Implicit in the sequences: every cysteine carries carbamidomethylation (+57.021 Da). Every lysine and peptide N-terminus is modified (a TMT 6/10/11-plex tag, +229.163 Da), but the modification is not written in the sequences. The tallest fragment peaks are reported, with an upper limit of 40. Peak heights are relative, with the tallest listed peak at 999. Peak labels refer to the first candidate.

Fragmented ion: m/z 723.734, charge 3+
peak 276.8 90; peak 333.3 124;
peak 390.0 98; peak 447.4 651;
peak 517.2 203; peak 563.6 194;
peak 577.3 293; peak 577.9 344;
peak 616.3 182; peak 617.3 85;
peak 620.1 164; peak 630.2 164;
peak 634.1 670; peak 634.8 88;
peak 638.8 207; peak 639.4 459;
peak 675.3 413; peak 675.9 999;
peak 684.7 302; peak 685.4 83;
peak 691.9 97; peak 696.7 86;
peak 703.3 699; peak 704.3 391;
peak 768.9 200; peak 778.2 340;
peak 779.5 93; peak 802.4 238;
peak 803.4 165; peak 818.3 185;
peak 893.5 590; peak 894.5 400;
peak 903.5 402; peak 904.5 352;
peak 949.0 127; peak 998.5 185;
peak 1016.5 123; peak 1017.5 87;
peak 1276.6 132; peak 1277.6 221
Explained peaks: b3 2+ at 276.8 | b4 2+ at 333.3 | b5 2+ at 390.0 | b6 2+ at 447.4 | y4 at 517.2 | b8 2+ at 577.3 | y5 at 616.3 | y5 iso1 at 617.3 | b9 2+ at 634.1 | y11 2+ at 638.8 | b10 2+ at 684.7 | y6-H2O at 685.4 | y12 2+ at 696.7 | y6 at 703.3 | y6 iso1 at 704.3 | b12-NH3 2+ or b12-H2O 2+ at 768.9 | y7 at 802.4 | b6 at 893.5 | b6 iso1 at 894.5 | y8 at 903.5 | b15 2+ at 949.0 | b16 2+ or y9-H2O at 998.5 | y9 at 1016.5 | y9 iso1 at 1017.5 | y11 at 1276.6
Likeliest peptide: GHQLLDPYLTVSVDQVR
Match probability: 0.99
Runners-up: none
Modified residues: only the fixed ones; Matched intensity: 61%; Bond coverage: 11 of 16; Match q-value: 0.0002; Source protein: Protein kinase C eta type (PRKCH, P24723); Residues: 37-53; Protein's organism: Homo sapiens; Precursor neutral mass: 2168.180 Da; Order taken from the database: G1-Q3, P7-Y8, D14-Q15, V16-R17

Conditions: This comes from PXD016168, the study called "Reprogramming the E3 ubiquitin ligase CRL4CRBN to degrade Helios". The sample was taken from Homo sapiens. The digesting enzyme was trypsin. Instrument and fragmentation method: Orbitrap Fusion Lumos, CID. Fragment tolerance: 0.5 m/z.